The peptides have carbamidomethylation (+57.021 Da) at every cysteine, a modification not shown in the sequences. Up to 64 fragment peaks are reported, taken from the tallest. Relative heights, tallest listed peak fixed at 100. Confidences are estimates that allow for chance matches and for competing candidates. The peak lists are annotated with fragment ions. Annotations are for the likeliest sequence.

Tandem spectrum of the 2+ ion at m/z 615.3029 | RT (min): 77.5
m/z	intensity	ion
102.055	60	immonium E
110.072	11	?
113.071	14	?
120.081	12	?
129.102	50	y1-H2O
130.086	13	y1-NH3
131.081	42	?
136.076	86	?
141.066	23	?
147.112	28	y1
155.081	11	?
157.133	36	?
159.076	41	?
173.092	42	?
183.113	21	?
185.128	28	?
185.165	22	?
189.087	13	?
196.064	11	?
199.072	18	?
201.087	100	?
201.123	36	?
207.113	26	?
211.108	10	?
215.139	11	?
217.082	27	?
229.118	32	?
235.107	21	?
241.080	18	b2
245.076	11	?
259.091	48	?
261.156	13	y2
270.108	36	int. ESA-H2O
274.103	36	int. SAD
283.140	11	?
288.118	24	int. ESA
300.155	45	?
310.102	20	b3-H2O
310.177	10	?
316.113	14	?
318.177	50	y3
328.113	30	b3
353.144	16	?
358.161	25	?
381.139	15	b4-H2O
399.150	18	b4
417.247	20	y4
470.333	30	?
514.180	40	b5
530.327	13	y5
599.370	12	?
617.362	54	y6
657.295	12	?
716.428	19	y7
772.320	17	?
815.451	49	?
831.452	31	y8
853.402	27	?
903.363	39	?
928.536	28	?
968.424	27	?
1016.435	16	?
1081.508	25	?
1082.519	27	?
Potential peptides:
1. (pyro)-QESADVSLVGNK | confident
Formula: C51H84N14O21 | Error: -1.9 ppm | Matched intensity: 33% | Cleavages seen: 10 of 11 | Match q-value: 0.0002 | Protein's organism: Mus musculus | Precursor neutral mass: 1228.591 Da | Order taken from the database: Q1-E2

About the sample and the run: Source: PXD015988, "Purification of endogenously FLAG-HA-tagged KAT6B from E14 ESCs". Organism: Mus musculus. Digestion was done with trypsin. Instrument used: Orbitrap Fusion Lumos. Fragmentation used: HCD.